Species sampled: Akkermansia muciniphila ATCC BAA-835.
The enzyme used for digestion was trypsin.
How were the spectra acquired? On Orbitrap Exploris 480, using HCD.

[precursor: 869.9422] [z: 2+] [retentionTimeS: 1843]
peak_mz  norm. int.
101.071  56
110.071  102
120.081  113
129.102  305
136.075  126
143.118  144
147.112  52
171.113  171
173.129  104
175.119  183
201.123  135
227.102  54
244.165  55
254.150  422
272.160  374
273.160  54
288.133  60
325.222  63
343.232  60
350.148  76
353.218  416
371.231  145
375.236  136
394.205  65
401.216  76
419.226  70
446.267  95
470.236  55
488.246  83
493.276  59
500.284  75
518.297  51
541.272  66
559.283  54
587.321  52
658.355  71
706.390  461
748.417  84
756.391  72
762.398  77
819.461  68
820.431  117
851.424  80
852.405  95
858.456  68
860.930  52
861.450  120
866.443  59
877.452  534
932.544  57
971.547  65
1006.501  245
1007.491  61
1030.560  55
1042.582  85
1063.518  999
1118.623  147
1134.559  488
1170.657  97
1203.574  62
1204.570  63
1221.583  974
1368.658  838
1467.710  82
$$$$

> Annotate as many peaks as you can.
- 175.119: y1 +R
- 375.236: y3 +SI
- 446.267: y4 +A
- 706.390: y6 +PY
- 820.431: y7 +N
- 877.452: y8 +G
- 1006.501: y9 +E
- 1063.518: y10 +G
- 1134.559: y11 +A
- 1221.583: y12 +S
- 1368.658: y13 +F
- 1467.710: y14 +V
- 171.113: b2 +AV
- 272.160: b3 +T
- 371.231: b4 +V
- 518.297: b5 +F
- 1203.574: y12-H2O
- 1204.570: y12-NH3
- 254.150: b3-H2O
- 353.218: b4-H2O
- 500.284: b5-H2O
- 587.321: b6-H2O
- 658.355: b7-H2O
- 143.118: a2
- 244.165: a3
- 343.232: a4
- 860.930: precursor-H2O++
- 173.129: int. VT-CO
- 201.123: int. VT
- 120.081: imm. F
- 136.075: imm. Y

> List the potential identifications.
AVTVFSAGEGNPYASIR
Posterior probability: 0.99
Could also be: n/a

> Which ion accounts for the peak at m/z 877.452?
That peak, m/z 877.452, is y8: the last 8 residues (GNPYASIR), charge 1+.

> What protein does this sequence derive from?
exo-alpha-sialidase (Amuc_0625, B2UPI5), residues 50 to 66.

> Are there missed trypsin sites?
No, none.

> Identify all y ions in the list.
y1, y3, y4, y6, y7, y8, y9, y10, y11, y12, y13 and y14.